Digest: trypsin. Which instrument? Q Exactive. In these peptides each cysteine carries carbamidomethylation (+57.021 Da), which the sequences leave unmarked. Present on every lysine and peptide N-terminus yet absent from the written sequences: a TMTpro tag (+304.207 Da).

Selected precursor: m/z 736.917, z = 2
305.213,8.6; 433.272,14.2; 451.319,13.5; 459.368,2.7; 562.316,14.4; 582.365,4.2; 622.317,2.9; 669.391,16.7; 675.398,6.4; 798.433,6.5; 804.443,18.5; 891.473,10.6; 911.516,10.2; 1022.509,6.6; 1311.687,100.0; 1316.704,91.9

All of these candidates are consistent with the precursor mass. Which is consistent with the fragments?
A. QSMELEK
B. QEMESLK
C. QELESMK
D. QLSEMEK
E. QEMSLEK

Choice C, QELESMK. Matched b and y ions stand at 3 for A, 5 for B, 11 for C, 3 for D and 5 for E.

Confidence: firm, 99%
What each peak is: whole tag at 305.213 | b1 at 433.272 | y1 at 451.319 | b2 at 562.316 | y2 at 582.365 | y3 at 669.391 | b3 at 675.398 | y4 at 798.433 | b4 at 804.443 | b5 at 891.473 | y5 at 911.516 | b6 at 1022.509